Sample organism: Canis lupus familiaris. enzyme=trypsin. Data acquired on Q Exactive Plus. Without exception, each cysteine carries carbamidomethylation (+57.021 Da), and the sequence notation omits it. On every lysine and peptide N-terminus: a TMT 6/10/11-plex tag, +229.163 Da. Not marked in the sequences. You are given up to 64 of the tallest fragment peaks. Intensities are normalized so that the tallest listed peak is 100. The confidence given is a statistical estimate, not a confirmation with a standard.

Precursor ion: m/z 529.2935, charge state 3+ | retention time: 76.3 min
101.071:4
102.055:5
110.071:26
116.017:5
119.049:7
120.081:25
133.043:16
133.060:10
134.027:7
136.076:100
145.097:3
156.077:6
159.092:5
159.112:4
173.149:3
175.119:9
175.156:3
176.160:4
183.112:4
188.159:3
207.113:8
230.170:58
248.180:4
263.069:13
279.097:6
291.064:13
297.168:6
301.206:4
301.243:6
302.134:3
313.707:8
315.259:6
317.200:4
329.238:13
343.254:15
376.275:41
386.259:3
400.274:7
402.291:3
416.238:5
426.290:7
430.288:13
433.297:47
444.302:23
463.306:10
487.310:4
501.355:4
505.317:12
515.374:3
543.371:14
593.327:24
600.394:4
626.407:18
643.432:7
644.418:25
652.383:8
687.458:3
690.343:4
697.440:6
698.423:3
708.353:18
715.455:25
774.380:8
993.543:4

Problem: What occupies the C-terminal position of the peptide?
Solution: Lysine, written K.

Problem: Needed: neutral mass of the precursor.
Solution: Mass (neutral) 1584.859 Da, computed as (m/z − 1.00728) × 3.

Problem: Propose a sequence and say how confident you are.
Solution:
* LTVTAYDCGK (99%)

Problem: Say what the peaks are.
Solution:
- 376.275: y1
- 433.297: y2
- 593.327: y3
- 297.168: y3^2
- 708.353: y4
- 343.254: b1
- 444.302: b2
- 543.371: b3
- 644.418: b4
- 715.455: b5
- 993.543: b7
- 690.343: y4-H2O
- 426.290: b2-H2O
- 626.407: b4-H2O
- 697.440: b5-H2O
- 315.259: a1
- 515.374: a3
- 687.458: a5
- 279.097: internal YD
- 133.043: immonium C(cam)
- 136.076: immonium Y
- 230.170: whole tag

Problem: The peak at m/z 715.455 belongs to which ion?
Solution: The ion b5 accounts for m/z 715.455: the first 5 residues (LTVTA), charge 1+.

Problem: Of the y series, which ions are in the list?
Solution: y1, y2, y3 and y4.

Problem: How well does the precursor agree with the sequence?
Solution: The error is 0.0 ppm, given a calculated m/z of 529.2935.